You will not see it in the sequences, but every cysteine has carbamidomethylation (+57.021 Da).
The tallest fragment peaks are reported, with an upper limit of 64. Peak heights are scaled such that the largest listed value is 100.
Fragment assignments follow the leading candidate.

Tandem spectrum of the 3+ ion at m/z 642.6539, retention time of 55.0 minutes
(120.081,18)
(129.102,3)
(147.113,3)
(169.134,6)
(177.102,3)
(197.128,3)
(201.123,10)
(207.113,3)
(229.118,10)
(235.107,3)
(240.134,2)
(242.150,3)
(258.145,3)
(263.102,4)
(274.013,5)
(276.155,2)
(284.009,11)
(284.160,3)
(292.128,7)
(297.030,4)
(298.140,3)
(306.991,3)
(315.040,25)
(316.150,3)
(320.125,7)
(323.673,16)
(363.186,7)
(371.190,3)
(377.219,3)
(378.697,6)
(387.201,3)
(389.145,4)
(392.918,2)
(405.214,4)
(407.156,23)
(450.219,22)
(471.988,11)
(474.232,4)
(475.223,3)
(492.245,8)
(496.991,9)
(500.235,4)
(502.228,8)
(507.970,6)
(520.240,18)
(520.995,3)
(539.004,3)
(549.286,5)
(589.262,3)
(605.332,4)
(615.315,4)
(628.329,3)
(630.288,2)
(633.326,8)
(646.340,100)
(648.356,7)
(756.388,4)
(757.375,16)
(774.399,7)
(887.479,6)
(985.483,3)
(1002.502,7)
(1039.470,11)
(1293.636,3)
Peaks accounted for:
y1: 147.11
y2: 276.16
y3: 363.19
y4: 450.22
y5: 549.29
y6: 646.34
y6^2: 323.67
y7: 774.40
y8: 887.48
y9: 1002.50
y12: 1293.64
b2: 229.12
b3: 316.15
b5: 520.24
b6: 633.33
b10: 1039.47
y1-18: 129.10
y2-18: 258.15
y6-18: 628.33
y7-18: 756.39
y7-17: 757.38
y7-18^2: 378.70
y9-17: 985.48
b3-18: 298.14
b5-18: 502.23
b6-18: 615.32
a2: 201.12
a5: 492.25
a6: 605.33
PV-28 internal: 169.13
PV internal: 197.13
SF-28 internal: 207.11
SF internal: 235.11
LQ internal: 242.15
FD internal: 263.10
PVS internal: 284.16
SFG internal: 292.13
GFD internal: 320.13
PVSS internal: 371.19
SFGI internal: 405.21
DSFG internal: 407.16
PVSSE internal: 500.24
Imm-F: 120.08
Leading candidate: IDSFGISGFDLQPVSSEK (99%)
Chemical formula: C86H132N20O30
Monoisotopic mass: 1924.9418 Da
Precursor mass error: -1.0 ppm
Share of listed intensity explained: 77%
Bond coverage: 13 of 17
Protein: Centrosomal protein of 162 kDa (CEP162, Q5TB80)
Position in protein: 356-373
Protein's organism: Homo sapiens

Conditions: Taxonomy: Homo sapiens. The protease here was trypsin. Precursor fragmentation: HCD.